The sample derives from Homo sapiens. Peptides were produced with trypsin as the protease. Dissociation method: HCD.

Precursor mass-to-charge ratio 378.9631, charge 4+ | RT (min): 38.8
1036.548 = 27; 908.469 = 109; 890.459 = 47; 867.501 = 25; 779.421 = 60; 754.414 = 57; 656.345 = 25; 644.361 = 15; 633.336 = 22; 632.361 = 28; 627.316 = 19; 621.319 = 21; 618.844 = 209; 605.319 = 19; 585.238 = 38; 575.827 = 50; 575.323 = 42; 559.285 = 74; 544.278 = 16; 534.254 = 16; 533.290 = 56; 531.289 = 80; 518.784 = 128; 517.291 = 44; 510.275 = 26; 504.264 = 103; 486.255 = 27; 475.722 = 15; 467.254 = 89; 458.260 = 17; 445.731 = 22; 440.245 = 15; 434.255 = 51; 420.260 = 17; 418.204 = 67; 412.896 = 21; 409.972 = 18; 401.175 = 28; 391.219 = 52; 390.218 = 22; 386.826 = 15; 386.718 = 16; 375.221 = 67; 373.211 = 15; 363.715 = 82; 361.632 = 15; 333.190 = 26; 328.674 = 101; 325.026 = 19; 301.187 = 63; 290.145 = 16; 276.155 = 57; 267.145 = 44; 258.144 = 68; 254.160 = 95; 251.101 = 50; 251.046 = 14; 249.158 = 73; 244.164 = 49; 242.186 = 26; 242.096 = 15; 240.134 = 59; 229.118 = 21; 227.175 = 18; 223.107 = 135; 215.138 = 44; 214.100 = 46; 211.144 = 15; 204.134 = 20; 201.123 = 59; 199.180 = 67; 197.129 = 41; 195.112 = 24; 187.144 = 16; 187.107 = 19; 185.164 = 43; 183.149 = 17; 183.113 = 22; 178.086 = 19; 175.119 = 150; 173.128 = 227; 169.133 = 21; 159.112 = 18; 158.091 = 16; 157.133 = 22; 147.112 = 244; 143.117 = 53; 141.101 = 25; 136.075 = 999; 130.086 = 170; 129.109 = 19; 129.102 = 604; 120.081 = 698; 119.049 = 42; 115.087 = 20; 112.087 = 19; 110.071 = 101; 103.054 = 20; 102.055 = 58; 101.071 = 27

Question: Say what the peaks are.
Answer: 147.112 (y1 +K); 276.155 (y2 +E); 375.221 (y3 +V); 504.264 (y4 +E); 632.361 (y5 +K); 779.421 (y6 +F); 390.218 (y6^2+); 908.469 (y7 +E); 518.784 (y8^2+ +K); 575.323 (y9^2+ +I); 618.844 (y10^2+ +S); 412.896 (y10^3+); 467.254 (y11^3+ +Y); 129.102 (y1-H2O); 130.086 (y1-NH3); 258.144 (y2-H2O); 486.255 (y4-H2O); 890.459 (y7-H2O); 445.731 (y7-H2O^2+); 510.275 (y8-NH3^2+); 249.158 (a2); 173.128 (int(SI-CO)); 183.113 (int(SI-H2O)); 201.123 (int(SI)); 223.107 (int(YS-CO)); 229.118 (int(EV)); 242.186 (int(IK)); 251.101 (int(YS)); 458.260 (int(SIKE)); 534.254 (int(EFKE)); 102.055 (immonium E); 120.081 (immonium F); 136.075 (immonium Y); 575.827 (y9^2+ 13C)

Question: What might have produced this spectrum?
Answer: {"IYSIKEFKEVEK": 0.99}